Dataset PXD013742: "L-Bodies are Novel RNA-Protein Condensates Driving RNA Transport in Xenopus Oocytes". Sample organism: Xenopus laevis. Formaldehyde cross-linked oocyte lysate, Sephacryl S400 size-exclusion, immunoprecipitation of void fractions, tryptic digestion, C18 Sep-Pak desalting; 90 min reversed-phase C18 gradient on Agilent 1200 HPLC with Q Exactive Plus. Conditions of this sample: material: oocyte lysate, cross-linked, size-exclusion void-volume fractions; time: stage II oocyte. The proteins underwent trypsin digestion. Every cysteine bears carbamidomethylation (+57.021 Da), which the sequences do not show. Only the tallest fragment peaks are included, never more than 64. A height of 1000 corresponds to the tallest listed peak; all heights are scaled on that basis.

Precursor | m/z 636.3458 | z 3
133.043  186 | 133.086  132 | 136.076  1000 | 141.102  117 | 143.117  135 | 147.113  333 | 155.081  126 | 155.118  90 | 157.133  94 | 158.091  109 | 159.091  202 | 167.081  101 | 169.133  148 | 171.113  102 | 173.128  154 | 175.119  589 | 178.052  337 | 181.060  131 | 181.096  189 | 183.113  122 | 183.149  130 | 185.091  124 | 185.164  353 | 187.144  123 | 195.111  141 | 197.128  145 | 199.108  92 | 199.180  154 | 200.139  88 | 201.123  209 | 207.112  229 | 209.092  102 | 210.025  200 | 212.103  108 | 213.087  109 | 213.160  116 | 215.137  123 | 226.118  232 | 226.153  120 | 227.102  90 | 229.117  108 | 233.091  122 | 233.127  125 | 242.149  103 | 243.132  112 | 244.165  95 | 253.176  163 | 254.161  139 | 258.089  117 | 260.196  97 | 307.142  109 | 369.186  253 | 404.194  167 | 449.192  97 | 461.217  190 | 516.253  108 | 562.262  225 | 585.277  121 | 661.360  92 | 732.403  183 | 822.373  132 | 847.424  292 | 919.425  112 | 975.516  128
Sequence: YDKLLEAVKDATNTGIR
Conf.: very likely, 90%
Elemental formula: C83H139N23O28
Precursor mass error: -0.2 ppm
Intensity explained: 22%
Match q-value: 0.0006
Matched peaks: 136.076 = imm. Y; 175.119 = y1; 847.424 = y8; 732.403 = y7; 975.516 = y9; 158.091 = y1-NH3; 661.360 = y6